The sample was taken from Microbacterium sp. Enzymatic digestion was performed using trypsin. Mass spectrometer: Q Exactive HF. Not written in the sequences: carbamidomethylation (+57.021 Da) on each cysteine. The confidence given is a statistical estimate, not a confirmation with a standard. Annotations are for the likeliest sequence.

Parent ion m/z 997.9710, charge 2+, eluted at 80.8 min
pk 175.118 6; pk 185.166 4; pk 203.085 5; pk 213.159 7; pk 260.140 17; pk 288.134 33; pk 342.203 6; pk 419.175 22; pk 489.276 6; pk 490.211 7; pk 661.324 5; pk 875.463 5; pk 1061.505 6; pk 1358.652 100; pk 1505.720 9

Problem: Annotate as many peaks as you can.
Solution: 175.12 is y1; 489.28 is y5; 661.32 is y7; 875.46 is y9; 1358.65 is y14; 1505.72 is y15; 288.13 is b2; 419.18 is b3; 490.21 is b4; 260.14 is a2; 203.09 is MA internal

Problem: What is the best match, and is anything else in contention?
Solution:
  TWMAFPAEGETLGDTAAAR [0.90]
  TWMAFPAEGETLGATDAAR [0.05]
The fragments do not clearly separate these candidates.

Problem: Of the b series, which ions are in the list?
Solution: b2, b3 and b4.

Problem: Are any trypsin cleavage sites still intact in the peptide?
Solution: Missed sites: 0.

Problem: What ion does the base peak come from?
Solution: Ion y14 is the peak at m/z 1358.652: the last 14 residues (PAEGETLGDTAAAR), charge 1+.

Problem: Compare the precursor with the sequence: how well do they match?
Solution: Compared with the calculated m/z (997.9675), the error amounts to +3.5 ppm.